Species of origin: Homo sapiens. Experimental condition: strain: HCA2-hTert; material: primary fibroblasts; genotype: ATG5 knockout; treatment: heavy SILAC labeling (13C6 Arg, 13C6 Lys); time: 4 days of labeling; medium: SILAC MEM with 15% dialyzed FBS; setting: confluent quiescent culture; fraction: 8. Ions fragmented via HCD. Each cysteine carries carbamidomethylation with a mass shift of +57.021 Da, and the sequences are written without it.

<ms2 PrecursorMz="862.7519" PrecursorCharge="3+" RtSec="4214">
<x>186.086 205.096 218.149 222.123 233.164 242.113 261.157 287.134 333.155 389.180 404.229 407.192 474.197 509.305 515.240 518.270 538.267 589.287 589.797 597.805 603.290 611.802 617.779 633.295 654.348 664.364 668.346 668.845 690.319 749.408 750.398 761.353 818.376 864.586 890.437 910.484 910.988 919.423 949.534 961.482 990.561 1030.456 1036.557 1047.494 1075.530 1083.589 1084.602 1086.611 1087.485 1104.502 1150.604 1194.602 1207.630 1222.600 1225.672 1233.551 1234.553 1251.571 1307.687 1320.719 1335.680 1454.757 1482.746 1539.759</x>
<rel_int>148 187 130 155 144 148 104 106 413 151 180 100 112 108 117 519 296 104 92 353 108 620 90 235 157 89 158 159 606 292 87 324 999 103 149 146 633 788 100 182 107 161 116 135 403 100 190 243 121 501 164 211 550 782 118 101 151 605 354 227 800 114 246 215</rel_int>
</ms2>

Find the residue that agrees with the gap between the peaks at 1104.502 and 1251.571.
The gap comes to 147.069. The residue that fits is phenylalanine (F), residue mass 147.068.

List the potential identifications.
FGQLFRPDNFIFGQTGAGN[Deamidated]NWAK
Confidence: 0.95

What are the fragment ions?
218.149 y2+, 404.229 y3+, 518.270 y4+, 633.295 y5+, 690.319 y6+, 761.353 y7+, 818.376 y8+, 919.423 y9+, 1104.502 y11+, 1251.571 y12+, 205.096 b2+, 333.155 b3+, 749.408 b6+, 961.482 b8+, 1075.530 b9+, 538.267 b9++, 1222.600 b10+, 611.802 b10++, 1335.680 b11+, 668.346 b11++, 1482.746 b12+, 1539.759 b13+, 1030.456 y10-NH3+, 515.240 y10-H2O++, 1087.485 y11-NH3+, 1233.551 y12-H2O+, 1234.553 y12-NH3+, 617.779 y12-NH3++, 603.290 b10-NH3++, 1194.602 a10+, 1307.687 a11+, 1454.757 a12+, 186.086 internal GQ, 233.164 internal LF-CO, 261.157 internal LF, 287.134 internal GQT, 474.197 internal PDNF, 668.845 b11++ iso1